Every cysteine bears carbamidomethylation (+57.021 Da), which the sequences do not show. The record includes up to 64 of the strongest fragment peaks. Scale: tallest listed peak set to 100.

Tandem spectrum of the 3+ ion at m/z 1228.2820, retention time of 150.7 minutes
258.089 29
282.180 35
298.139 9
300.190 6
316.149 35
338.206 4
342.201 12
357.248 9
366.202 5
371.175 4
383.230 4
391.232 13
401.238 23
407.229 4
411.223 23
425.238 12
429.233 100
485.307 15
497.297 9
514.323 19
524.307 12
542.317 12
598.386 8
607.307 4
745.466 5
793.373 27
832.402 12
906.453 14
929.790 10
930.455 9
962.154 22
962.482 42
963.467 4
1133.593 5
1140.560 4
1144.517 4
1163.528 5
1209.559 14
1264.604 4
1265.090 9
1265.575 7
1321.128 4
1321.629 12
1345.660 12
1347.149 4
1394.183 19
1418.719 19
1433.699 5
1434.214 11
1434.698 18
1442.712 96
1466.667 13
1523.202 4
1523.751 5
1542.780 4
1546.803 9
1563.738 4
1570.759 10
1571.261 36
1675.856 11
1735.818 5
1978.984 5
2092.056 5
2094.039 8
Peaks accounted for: 357.248 y3; 485.307 y4; 598.386 y5; 745.466 y6; 1133.593 y9; 1418.719 y12; 1675.856 y14; 1978.984 y17; 2092.056 y18; 1345.660 y24²⁺; 1394.183 y25²⁺; 1442.712 y26²⁺; 1571.261 y28²⁺; 300.190 b3; 429.233 b4; 542.317 b5; 1433.699 y26-H2O²⁺; 1434.214 y26-NH3²⁺; 282.180 b3-H2O; 411.223 b4-H2O; 524.307 b5-H2O; 401.238 a4; 514.323 a5; 258.089 PC internal; 298.139 SVE-H2O internal; 316.149 SVE internal; 342.201 VEI internal; 371.175 IPC internal; 391.232 PPPV internal; 607.307 PPPVSE internal
Rank 1: LSVEIPCPPPVSEADLSTDEKGEVQMEFIQLPK 0.99
PTMs: only the fixed ones
Formula: C162H260N38O55S2
Error: +2.3 ppm
Explained intensity: 65%
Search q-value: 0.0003
Protein match: Microtubule-associated protein 2 (Map2, P20357)
Observed mass: 3681.824 Da
Order not fixed by the main ion series: L1-V3, P6-C7, P10-D15, S17-D19, E20-K21, G22-V24, Q25-E27, L31-K33

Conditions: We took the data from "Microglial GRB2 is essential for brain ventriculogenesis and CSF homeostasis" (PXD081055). Organism: Mus musculus. Experimental condition: material: whole brain; genotype: microglia-specific Grb2 knockout (Cx3cr1-Cre Grb2 fl/fl); health: hydrocephalus. The enzyme used for digestion was trypsin. For these measurements the instrument was Q Exactive Plus and fragmentation was done by HCD.